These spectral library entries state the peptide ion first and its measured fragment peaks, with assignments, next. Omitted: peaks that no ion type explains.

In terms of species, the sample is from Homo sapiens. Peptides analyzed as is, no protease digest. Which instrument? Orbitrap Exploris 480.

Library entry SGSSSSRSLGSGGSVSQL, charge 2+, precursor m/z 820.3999
101.071, 13 <immonium Q> | 216.098, 58 <internal SQ> | 242.150, 24 <y2-H2O> | 243.133, 21 <y2-NH3> | 260.161, 25 <y2>
330.167, 28 <y3-NH3> | 347.193, 42 <y3> | 588.767, 39 <b14-H2O^2> | 597.773, 20 <b14^2> | 638.300, 26 <b15-H2O^2>
649.289, 13 <b7> | 681.817, 20 <b16-H2O^2> | 690.823, 22 <b16^2> | 736.326, 10 <b8> | 745.847, 17 <b17-H2O^2>
754.851, 17 <b17^2> | 791.390, 19 <y9> | 811.392, 16 <precursor-H2O^2> | 811.894, 22 <precursor-NH3^2> | 849.408, 50 <b9>
906.428, 24 <b10> | 993.462, 26 <b11> | 1050.482, 15 <b12> | 1107.503, 21 <b13> | 1176.524, 16 <b14-H2O>
1194.538, 35 <b14> | 1265.609, 31 <a15> | 1293.606, 100 <b15> | 1362.624, 13 <b16-H2O> | 1380.637, 42 <b16>
Certainty: 0.99

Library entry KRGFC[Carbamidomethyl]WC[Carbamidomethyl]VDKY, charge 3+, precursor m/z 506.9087
120.081, 28 <immonium F> | 133.043, 35 <immonium C(cam)> | 136.076, 100 <immonium Y> | 159.092, 76 <immonium W> | 182.081, 79 <y1>
232.112, 15 <internal C[Carbamidomethyl]V-CO> | 244.130, 39 <internal DK> | 260.107, 12 <internal C[Carbamidomethyl]V> | 310.177, 32 <y2> | 316.651, 12 <b5-NH3^2>
325.164, 14 <b5^2> | 347.118, 11 <internal C[Carbamidomethyl]W> | 375.136, 19 <internal C[Carbamidomethyl]VD> | 418.207, 26 <b6^2> | 425.204, 30 <y3>
489.288, 13 <b4> | 498.221, 29 <b7^2> | 501.232, 46 <precursor-NH3^3> | 524.274, 42 <y4> | 547.754, 14 <b8^2>
605.270, 74 <b9^2> | 632.301, 20 <b5-NH3> | 649.333, 11 <b5> | 669.316, 33 <b10^2> | 684.302, 68 <y5>
807.406, 13 <a6> | 835.406, 19 <b6> | 870.380, 18 <y6> | 1209.532, 15 <b9>
Certainty: 0.99